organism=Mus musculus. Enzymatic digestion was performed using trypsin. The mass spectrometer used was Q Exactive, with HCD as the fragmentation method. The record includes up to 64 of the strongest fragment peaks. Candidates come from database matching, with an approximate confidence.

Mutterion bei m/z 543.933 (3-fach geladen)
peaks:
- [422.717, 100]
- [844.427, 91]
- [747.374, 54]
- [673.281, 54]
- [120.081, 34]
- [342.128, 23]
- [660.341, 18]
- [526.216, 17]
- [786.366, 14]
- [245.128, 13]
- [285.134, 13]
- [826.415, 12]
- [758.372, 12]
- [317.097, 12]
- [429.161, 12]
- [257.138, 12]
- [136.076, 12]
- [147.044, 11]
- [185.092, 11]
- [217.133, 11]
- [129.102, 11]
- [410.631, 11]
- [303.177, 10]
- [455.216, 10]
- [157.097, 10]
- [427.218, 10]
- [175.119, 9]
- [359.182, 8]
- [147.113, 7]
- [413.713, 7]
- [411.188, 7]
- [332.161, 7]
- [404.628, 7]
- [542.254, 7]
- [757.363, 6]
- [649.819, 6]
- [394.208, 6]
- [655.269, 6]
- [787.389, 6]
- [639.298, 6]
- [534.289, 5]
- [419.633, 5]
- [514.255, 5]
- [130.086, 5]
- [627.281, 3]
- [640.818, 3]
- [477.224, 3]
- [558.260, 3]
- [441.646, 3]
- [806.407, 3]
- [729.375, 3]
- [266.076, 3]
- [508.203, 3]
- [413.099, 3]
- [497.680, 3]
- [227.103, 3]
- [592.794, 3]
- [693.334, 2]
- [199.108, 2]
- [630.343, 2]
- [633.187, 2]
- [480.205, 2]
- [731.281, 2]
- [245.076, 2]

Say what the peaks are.
y6^2 at 422.717; y6 at 844.427; y5 at 747.374; b6 at 673.281; immonium F at 120.081; internal PED at 342.128; y4 at 660.341; internal PSPED at 526.216; b7 at 786.366; b2 at 245.128; y6-H2O at 826.415; a7 at 758.372; internal SPED at 429.161; internal PS at 185.092; a2 at 217.133; y2 at 303.177; internal PEDI at 455.216; internal PS-CO at 157.097; y1 at 175.119; y6-H2O^2 at 413.713; internal PSPE at 411.188; b3 at 332.161; internal PSDK(gg) at 542.254; y10^2 at 649.819; b6-H2O at 655.269; internal PSPEDI at 639.298; y10-H2O^2 at 640.818; b5 at 558.260; internal PE at 227.103; y11^2 at 693.334; internal PE-CO at 199.108; internal ED at 245.076

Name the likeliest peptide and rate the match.
1) FPSPEDIPSDK(gg)QR (prob. 0.99)

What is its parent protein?
Interferon regulatory factor 5 (Irf5, P56477), residues 298 to 310.

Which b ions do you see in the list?
b2, b3, b5, b6 and b7.

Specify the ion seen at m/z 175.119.
The annotation at m/z 175.119 is y1, which stands for the last residue (R), charge 1+.

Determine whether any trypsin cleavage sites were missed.
None.